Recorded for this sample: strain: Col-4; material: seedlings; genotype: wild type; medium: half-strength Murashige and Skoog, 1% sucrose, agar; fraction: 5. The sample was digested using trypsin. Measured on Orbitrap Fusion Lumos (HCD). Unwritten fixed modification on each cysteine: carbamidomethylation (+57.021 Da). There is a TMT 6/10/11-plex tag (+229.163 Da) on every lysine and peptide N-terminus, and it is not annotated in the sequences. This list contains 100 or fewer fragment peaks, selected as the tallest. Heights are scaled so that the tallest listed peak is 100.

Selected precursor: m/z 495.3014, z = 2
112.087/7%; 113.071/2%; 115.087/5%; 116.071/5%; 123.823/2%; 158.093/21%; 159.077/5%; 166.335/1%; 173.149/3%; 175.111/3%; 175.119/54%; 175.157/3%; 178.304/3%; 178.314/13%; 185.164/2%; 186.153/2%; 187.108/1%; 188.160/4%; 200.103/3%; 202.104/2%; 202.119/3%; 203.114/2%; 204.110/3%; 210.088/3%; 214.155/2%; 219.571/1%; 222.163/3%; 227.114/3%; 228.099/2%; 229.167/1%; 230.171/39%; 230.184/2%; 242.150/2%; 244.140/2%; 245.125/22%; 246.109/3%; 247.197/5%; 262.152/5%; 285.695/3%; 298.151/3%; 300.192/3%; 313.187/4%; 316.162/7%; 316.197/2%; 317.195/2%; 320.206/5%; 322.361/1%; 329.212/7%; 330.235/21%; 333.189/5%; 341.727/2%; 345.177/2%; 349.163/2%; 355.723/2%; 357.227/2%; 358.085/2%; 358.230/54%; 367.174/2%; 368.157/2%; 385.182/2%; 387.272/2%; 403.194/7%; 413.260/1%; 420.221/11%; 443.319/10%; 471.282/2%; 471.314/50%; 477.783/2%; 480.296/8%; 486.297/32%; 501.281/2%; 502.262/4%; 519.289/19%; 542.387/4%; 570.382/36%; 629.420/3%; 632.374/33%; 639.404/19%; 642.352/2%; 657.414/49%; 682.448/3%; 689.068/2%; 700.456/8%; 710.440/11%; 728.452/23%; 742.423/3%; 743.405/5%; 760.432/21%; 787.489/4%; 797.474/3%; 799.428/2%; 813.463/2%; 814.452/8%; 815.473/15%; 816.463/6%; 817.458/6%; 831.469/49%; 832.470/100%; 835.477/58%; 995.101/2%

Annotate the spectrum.
175.119 (y1 +R), 262.152 (y2 +S), 333.189 (y3 +A), 420.221 (y4 +S), 519.289 (y5 +V), 632.374 (y6 +I), 358.230 (b1 +Q), 471.314 (b2 +I), 570.382 (b3 +V), 657.414 (b4 +S), 728.452 (b5 +A), 158.093 (y1-NH3), 244.140 (y2-H2O), 245.125 (y2-NH3), 316.162 (y3-NH3), 403.194 (y4-NH3), 202.104 (y4-NH3^2), 501.281 (y5-H2O), 502.262 (y5-NH3), 639.404 (b4-H2O), 710.440 (b5-H2O), 797.474 (b6-H2O), 330.235 (a1), 443.319 (a2), 542.387 (a3), 629.420 (a4), 700.456 (a5), 486.297 (prec-H2O^2), 159.077 (int. SA), 187.108 (int. VS), 228.099 (int. SAS-H2O), 246.109 (int. SAS), 300.192 (int. IVS), 345.177 (int. VSAS), 112.087 (imm R-NH3), 230.171 (cleaved tag)

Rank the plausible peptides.
QIVSASR
Assignment confidence: very strong
Could also be: n/a

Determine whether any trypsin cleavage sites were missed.
None were missed.